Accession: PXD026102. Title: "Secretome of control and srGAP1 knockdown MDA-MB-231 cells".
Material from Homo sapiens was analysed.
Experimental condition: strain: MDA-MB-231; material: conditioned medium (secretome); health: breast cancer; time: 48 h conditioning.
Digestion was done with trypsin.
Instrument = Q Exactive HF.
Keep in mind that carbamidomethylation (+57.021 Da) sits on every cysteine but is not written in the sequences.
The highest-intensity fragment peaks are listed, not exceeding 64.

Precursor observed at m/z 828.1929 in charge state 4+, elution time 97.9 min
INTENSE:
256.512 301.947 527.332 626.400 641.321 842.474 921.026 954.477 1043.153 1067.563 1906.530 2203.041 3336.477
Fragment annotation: b5 = 527.33 | b6 = 626.40 | y5 = 641.32 | b8 = 842.47 | y8 = 954.48 | y9 = 1067.56
Possible peptides:
1. RAVSLVTDSTSTFLSQTTYALIEAITEYTK 60%